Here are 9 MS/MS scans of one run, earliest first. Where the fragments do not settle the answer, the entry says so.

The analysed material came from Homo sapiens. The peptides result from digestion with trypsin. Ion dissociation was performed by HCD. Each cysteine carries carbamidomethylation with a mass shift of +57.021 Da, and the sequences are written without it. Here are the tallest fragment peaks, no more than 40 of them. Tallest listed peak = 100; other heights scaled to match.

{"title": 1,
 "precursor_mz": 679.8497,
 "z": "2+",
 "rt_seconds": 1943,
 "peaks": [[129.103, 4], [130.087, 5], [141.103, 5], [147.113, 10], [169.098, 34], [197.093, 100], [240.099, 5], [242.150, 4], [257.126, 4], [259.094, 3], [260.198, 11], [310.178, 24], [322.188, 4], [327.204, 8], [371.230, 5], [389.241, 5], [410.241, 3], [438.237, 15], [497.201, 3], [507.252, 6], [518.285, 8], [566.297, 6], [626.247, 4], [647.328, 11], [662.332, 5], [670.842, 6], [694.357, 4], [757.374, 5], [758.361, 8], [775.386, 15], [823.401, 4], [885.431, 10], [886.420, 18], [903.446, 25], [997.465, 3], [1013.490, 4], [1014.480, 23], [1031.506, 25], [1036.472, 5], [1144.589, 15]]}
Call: [Acetyl]-TALQQQEEEIK [very high]
Fragment annotation: 147.113: y1; 260.198: y2; 389.241: y3; 518.285: y4; 647.328: y5; 775.386: y6; 903.446: y7; 1031.506: y8; 1144.589: y9; 129.103: y1-H2O; 130.087: y1-NH3; 371.230: y3-H2O; 757.374: y6-H2O; 758.361: y6-NH3; 885.431: y7-H2O; 886.420: y7-NH3; 1013.490: y8-H2O; 1014.480: y8-NH3; 507.252: y8-H2O^2; 197.093: b2-H2O; 310.178: b3-H2O; 438.237: b4-H2O; 566.297: b5-H2O; 694.357: b6-H2O; 823.401: b7-H2O; 670.842: prec-H2O^2; 242.150: LQ internal; 257.126: QQ internal; 259.094: EE internal

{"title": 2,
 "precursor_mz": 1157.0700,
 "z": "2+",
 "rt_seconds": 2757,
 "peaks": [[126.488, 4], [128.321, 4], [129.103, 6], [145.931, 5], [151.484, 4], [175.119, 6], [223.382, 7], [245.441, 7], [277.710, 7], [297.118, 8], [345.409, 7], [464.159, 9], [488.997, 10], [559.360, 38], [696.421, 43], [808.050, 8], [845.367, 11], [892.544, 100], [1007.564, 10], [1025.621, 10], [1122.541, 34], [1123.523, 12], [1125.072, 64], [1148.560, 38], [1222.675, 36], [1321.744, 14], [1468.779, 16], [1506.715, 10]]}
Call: DTQGQTDVM[Oxidation]VNTDPVHGLLTR [high]
Fragment annotation: 175.119: y1; 559.360: y5; 696.421: y6; 892.544: y8; 1007.564: y9; 1222.675: y11; 1321.744: y12; 1468.779: y13; 845.367: b8; 1125.072: prec-CH4SO^2; 1148.560: prec-NH3^2

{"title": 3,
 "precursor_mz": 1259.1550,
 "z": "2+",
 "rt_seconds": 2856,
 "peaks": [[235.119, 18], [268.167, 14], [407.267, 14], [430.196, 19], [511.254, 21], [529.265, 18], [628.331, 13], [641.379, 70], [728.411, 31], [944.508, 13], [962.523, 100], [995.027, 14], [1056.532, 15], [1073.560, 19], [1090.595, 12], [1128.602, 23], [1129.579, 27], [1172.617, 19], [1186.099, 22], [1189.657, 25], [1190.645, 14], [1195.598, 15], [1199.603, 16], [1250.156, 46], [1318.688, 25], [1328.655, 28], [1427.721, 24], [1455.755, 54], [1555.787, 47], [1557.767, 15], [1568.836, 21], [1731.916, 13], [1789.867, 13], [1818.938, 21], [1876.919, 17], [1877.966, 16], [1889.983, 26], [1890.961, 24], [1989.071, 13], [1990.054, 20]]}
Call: SSSPAVVASYLHEVQPHSPHFLK [very high]
Fragment annotation: 407.267: y3; 641.379: y5; 728.411: y6; 962.523: y8; 1090.595: y9; 1189.657: y10; 1318.688: y11; 1455.755: y12; 1568.836: y13; 1731.916: y14; 1818.938: y15; 1889.983: y16; 995.027: y17^2; 1128.602: y20^2; 430.196: b5; 529.265: b6; 628.331: b7; 1199.603: b12; 1328.655: b13; 1427.721: b14; 1555.787: b15; 1876.919: b18; 1186.099: b22^2; 944.508: y8-H2O; 1073.560: y9-NH3; 1172.617: y10-NH3; 511.254: b6-H2O; 1250.156: prec-H2O^2; 235.119: PH internal; 268.167: PAV internal

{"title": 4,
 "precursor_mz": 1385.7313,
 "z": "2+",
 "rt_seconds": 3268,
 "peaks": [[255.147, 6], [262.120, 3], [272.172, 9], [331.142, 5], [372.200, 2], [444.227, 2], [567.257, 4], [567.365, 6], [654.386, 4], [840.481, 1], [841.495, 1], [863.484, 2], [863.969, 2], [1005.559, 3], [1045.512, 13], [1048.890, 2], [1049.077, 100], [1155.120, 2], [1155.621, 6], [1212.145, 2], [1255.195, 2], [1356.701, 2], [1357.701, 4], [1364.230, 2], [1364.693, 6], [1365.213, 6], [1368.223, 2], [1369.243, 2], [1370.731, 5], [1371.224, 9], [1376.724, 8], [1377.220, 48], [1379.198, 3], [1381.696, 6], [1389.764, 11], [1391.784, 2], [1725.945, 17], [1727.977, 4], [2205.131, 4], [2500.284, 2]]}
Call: NFSLPDSGARPPAAPPLQNWSPVVPR [high]
Fragment annotation: 272.172: y2; 567.365: y5; 654.386: y6; 840.481: y7; 1389.764: y12; 1725.945: y16; 863.484: y16^2; 1005.559: y19^2; 1049.077: y20^2; 1155.120: y22^2; 1255.195: y24^2; 262.120: b2; 1045.512: b10; 1381.696: b14; 255.147: y2-NH3; 331.142: b3-H2O; 444.227: b4-H2O; 1376.724: prec-H2O^2; 1377.220: prec-NH3^2; 372.200: SGAR internal

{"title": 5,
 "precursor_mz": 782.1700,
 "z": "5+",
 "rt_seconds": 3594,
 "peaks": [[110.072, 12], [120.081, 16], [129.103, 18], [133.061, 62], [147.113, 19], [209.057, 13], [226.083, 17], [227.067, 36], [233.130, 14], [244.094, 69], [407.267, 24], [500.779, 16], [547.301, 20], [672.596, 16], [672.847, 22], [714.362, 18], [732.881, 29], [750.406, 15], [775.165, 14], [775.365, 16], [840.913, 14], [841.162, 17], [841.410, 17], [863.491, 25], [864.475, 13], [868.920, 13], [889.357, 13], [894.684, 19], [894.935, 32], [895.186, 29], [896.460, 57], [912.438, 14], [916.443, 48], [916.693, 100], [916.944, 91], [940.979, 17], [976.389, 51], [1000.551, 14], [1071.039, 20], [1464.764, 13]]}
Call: DQSSQ[Deamidated]GDEEKDPPKSHPYSVETPYGFHLDLDFLK [low]; DQSSQGDEEKDPPKSHPYSVETPYGFHLDLDFLK selected as M+1 [low]
The 1 Da shift has two readings: isotope or deamidation.
Fragment annotation (top candidate): 147.113: y1; 407.267: y3; 750.406: y6; 863.491: y7; 1000.551: y8; 500.779: y8^2; 1464.764: y12; 732.881: y12^2; 940.979: y16^2; 1071.039: y18^2; 714.362: y18^3; 896.460: y23^3; 244.094: b2; 129.103: y1-H2O; 226.083: b2-H2O; 227.067: b2-NH3; 547.301: PPKSH internal; 110.072: Imm-H; 120.081: Imm-F

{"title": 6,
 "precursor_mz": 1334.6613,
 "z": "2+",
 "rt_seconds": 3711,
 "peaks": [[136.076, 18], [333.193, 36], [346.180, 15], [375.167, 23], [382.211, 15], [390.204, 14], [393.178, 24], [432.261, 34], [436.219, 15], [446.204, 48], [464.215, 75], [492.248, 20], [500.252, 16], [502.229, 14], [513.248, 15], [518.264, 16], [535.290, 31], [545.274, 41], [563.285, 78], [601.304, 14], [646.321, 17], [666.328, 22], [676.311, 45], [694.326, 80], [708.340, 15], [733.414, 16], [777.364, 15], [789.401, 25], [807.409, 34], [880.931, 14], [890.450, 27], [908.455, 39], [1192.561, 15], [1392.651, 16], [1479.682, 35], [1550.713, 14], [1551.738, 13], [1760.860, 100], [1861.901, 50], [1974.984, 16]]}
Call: AGYTAVMITPLASAETNEDMAVVWK [very high]
Fragment annotation: 333.193: y2; 432.261: y3; 733.414: y6; 1192.561: y10; 1392.651: y12; 1479.682: y13; 1550.713: y14; 1760.860: y16; 880.931: y16^2; 1861.901: y17; 1974.984: y18; 393.178: b4; 464.215: b5; 563.285: b6; 694.326: b7; 807.409: b8; 908.455: b9; 375.167: b4-H2O; 446.204: b5-H2O; 545.274: b6-H2O; 676.311: b7-H2O; 789.401: b8-H2O; 890.450: b9-H2O; 436.219: a5; 535.290: a6; 666.328: a7; 346.180: MIT internal; 136.076: Imm-Y

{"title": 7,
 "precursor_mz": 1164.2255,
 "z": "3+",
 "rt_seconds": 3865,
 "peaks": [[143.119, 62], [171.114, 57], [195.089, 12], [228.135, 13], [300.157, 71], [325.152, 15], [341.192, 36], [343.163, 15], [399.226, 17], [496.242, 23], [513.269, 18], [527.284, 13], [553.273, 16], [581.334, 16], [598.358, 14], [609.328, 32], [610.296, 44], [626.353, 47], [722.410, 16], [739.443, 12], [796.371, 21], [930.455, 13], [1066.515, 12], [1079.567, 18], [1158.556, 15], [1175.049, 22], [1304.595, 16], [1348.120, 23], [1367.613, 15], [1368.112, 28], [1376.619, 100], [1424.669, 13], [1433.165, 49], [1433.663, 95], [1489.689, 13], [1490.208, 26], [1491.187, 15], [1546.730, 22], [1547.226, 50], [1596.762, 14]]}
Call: GIEVNLLGSMESESWGHRGEENGLLWGPDGHK [high]
Fragment annotation: 341.192: y3; 553.273: y5; 610.296: y6; 796.371: y7; 1079.567: y10; 1066.515: y19^2; 1304.595: y23^2; 1376.619: y25^2; 1433.165: y26^2; 1489.689: y27^2; 1546.730: y28^2; 171.114: b2; 300.157: b3; 399.226: b4; 513.269: b5; 626.353: b6; 739.443: b7; 1433.663: y13-H2O; 1367.613: y25-H2O^2; 1368.112: y25-NH3^2; 496.242: b5-NH3; 609.328: b6-NH3; 722.410: b7-NH3; 143.119: a2; 598.358: a6; 1158.556: prec-NH3^3; 195.089: GH internal; 228.135: NL internal; 325.152: EVN-H2O internal; 343.163: EVN internal; 1547.226: y28^2+i

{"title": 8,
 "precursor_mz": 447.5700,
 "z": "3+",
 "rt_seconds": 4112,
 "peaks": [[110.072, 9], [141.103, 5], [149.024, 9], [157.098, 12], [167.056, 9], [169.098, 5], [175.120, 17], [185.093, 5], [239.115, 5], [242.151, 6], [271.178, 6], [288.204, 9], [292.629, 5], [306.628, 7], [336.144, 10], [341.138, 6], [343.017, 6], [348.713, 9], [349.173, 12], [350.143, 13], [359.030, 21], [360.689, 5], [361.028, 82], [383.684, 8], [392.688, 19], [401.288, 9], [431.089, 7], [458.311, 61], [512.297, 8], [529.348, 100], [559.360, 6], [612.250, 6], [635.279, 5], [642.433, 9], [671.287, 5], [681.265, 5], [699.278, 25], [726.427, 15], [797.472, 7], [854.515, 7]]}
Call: SPTHM[Oxidation]EIAGLLR [high]
Fragment annotation: 175.120: y1; 288.204: y2; 401.288: y3; 458.311: y4; 529.348: y5; 642.433: y6; 185.093: b2; 699.278: b6; 350.143: b6^2; 271.178: y2-NH3; 854.515: y8-CH4SO; 635.279: b6-CH4SO; 681.265: b6-H2O; 341.138: b6-H2O^2; 157.098: a2; 671.287: a6; 239.115: TH internal; 242.151: IAG internal; 612.250: PTHM[Oxidation]E internal; 110.072: Imm-H

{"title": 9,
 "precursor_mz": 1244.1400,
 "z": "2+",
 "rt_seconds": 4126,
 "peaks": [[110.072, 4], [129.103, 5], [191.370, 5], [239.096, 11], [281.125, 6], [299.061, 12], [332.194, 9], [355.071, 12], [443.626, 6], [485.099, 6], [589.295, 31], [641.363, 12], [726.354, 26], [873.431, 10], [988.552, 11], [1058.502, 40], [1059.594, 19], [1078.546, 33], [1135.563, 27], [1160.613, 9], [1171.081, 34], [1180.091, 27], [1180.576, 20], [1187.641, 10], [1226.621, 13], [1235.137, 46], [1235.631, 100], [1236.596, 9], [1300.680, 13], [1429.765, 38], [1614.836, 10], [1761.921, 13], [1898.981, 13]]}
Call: IRELEFTVAQLEGQFHQENAK [very high]
Fragment annotation: 332.194: y3; 589.295: y5; 726.354: y6; 873.431: y7; 1058.502: y9; 641.363: b5; 988.552: b8; 1059.594: b9; 1187.641: b10; 1429.765: b12; 1614.836: b14; 1761.921: b15; 1898.981: b16; 1078.546: b18^2; 1135.563: b19^2; 1171.081: b20^2; 129.103: y1-H2O; 1235.137: prec-H2O^2; 1235.631: prec-NH3^2; 110.072: Imm-H